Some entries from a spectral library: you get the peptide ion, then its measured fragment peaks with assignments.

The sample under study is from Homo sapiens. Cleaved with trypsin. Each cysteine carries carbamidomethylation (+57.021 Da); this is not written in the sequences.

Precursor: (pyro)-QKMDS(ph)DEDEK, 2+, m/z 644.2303
```text
1. 240.135, 34 (b2)
2. 259.150, 25
3. 276.151, 77 (y2)
4. 276.162, 22
5. 321.084, 20
6. 345.176, 26
7. 355.167, 23
8. 371.172, 65 (b3)
9. 457.745, 33
10. 466.669, 31
11. 475.674, 32 (y8-H3PO4(2+))
12. 486.201, 23 (b4)
13. 499.146, 15
14. 502.215, 15 (y4-H2O)
15. 520.227, 29 (y4)
16. 531.211, 20
17. 545.217, 16
18. 563.228, 19
19. 577.730, 33
20. 586.232, 27
21. 587.734, 29
22. 595.239, 999 (parent-H3PO4(2+))
23. 595.257, 25
24. 595.265, 25
25. 595.778, 23
26. 596.303, 23
27. 596.735, 33
28. 608.251, 15
29. 624.248, 18
30. 626.258, 24
31. 635.257, 62 (y5)
32. 635.724, 22 (parent-NH3(2+))
33. 636.307, 19
34. 638.461, 18
35. 670.251, 23 (b6-H3PO4)
36. 704.273, 56 (y6-H3PO4)
37. 704.287, 20
38. 708.265, 19
39. 759.382, 17
40. 768.215, 19
41. 768.223, 30 (b6)
42. 768.877, 18
43. 771.299, 17
44. 801.302, 21
45. 819.301, 110 (y7-H3PO4)
46. 819.317, 18
47. 819.335, 29
48. 819.389, 19
49. 879.287, 16
50. 902.369, 18
51. 914.328, 62 (b8-H3PO4)
52. 950.337, 58 (y8-H3PO4)
53. 951.510, 17
54. 968.352, 16
55. 1012.296, 37 (b8)
56. 1012.310, 21
57. 1012.325, 21
58. 1013.306, 39 (b8 iso1)
59. 1026.370, 20
60. 1043.381, 22 (b9-H3PO4)
61. 1048.320, 65 (y8)
62. 1048.337, 25
63. 1048.387, 28
64. 1142.328, 16
```
Probability: 99%

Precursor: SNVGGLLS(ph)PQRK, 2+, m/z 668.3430
```text
1. 251.104, 40
2. 275.081, 88
3. 330.176, 41
4. 339.165, 63
5. 380.152, 53
6. 387.191, 45
7. 451.176, 48
8. 451.235, 60
9. 461.229, 56
10. 466.234, 56
11. 502.129, 55
12. 518.768, 119
13. 518.818, 46 (y10-H3PO4(2+))
14. 519.322, 50 (y10-H3PO4(2+) iso1)
15. 519.831, 49
16. 528.328, 123 (y4)
17. 532.773, 73
18. 568.302, 96
19. 569.726, 43
20. 571.294, 48
21. 576.768, 41
22. 582.249, 45
23. 597.347, 60 (y5-H3PO4)
24. 604.274, 44
25. 610.352, 65
26. 610.820, 45
27. 610.836, 92
28. 610.862, 42
29. 618.786, 71
30. 619.355, 999 (parent-H3PO4(2+))
31. 619.934, 48
32. 620.293, 50
33. 628.860, 56
34. 628.867, 49
35. 629.865, 61
36. 634.266, 51
37. 636.790, 77
38. 644.793, 49
39. 651.290, 62
40. 651.320, 39
41. 660.332, 46
42. 660.345, 111
43. 660.750, 42
44. 661.291, 39
45. 678.311, 47
46. 692.374, 57
47. 710.456, 58
48. 718.386, 40
49. 729.794, 51
50. 740.360, 41
51. 794.487, 46
52. 797.384, 55
53. 803.409, 47
54. 808.407, 38 (y6)
55. 851.501, 41
56. 859.489, 38
57. 920.540, 38
58. 937.561, 84 (y9-H3PO4)
59. 999.432, 45
60. 1064.542, 144
61. 1064.562, 45
62. 1064.578, 55
63. 1094.552, 42
64. 1189.557, 50 (b11)
```
Probability: 99%